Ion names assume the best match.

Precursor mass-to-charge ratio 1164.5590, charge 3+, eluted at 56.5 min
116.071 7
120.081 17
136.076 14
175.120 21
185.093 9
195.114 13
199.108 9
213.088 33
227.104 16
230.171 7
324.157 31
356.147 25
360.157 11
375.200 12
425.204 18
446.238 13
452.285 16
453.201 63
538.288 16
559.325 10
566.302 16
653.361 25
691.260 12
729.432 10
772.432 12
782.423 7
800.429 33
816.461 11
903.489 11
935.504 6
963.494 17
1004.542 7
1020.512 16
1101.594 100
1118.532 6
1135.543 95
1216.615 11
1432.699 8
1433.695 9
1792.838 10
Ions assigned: 1101.594 [y11+], 1135.543 [b7+], 453.201 [internal-PPEE], 213.088 [internal-DP], 800.429 [b4+], 324.157 [internal-PPE], 653.361 [b3+], 356.147 [internal-PEE], 175.120 [y1+], 963.494 [b5+], 120.081 [imm F], 452.285 [b1+], 1020.512 [b6+], 227.104 [internal-PE], 136.076 [imm Y], 195.114 [internal-PP], 446.238 [y4+], 772.432 [a4+], 375.200 [y3+], 691.260 [internal-PDFSED], 360.157 [internal-PDF], 816.461 [y8+], 1216.615 [y12+], 903.489 [y9+], 729.432 [y7+], 559.325 [y5+], 199.108 [internal-PT], 185.093 [internal-DP-CO], 1433.695 [y14+ iso1], 1432.699 [y14+], 1004.542 [y10+], 782.423 [b4-H2O+], 935.504 [a5+]
Call: (+304.21)-FNSFYGDPPEELPDFSEDPTSSGLLAAER
ID confidence: 99%
Not ruled out: n/a
Chemical formula: C150[13C]7H228N34[15N]2O54 | Monoisotopic mass: 3490.6377 Da | Precursor error: +5.0 ppm | Explained intensity: 90% | Bond coverage: 17 of 28 | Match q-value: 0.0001 | Taxon: Mus musculus | Order not shown by the fragments: N2-S3, P8-F15, S16-E17, G23-L24, A27-E28

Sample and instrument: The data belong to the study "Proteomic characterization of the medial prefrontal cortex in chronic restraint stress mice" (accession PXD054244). The sample analysed here came from Mus musculus. Recorded for this sample: material: medial prefrontal cortex. Proteins were subjected to digestion with trypsin. Instrument used: Orbitrap Fusion Lumos.